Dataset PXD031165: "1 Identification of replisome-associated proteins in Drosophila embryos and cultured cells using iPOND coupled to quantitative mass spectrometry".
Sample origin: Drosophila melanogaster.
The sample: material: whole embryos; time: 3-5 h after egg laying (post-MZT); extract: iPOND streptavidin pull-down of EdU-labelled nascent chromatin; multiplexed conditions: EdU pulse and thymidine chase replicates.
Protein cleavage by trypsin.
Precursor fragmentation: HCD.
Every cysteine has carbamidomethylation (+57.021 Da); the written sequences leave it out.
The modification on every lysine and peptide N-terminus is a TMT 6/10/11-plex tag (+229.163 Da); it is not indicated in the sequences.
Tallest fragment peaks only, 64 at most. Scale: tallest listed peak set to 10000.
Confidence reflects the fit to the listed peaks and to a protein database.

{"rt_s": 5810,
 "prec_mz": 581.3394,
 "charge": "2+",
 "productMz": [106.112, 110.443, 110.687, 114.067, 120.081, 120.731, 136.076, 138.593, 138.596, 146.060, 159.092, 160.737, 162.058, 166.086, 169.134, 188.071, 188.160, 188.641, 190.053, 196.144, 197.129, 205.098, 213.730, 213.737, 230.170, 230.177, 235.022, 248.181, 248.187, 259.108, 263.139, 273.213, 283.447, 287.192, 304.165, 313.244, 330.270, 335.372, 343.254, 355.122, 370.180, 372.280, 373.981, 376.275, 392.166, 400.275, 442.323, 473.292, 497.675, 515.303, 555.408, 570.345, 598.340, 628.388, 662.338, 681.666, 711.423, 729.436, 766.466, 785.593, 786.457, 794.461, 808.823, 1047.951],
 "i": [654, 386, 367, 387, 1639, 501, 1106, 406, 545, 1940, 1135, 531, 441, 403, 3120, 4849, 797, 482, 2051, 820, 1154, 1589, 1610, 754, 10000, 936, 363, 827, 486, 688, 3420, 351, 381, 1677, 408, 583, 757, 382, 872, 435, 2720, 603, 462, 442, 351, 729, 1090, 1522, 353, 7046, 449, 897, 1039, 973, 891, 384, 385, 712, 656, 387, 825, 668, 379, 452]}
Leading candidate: GLDITGLPF
How sure: 99%
Mods: only the fixed ones | Calculated mass: 1160.6644 Da | Intensity explained: 38% | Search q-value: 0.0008 | From protein: ATP-dependent RNA helicase Ddx1 (Ddx1, Q9VNV3) | Location: 571-579 | Neutral mass: 1160.664 Da | Termini: one end was not made by the enzyme | Residues the ladder does not order: none
Fragment annotation:
230.170  whole tag
515.303  b3
263.139  y2
287.192  b1
120.081  imm F
628.388  b4
786.457  b6
400.275  b2
729.436  b5
372.280  a2
166.086  y1
711.423  b5-H2O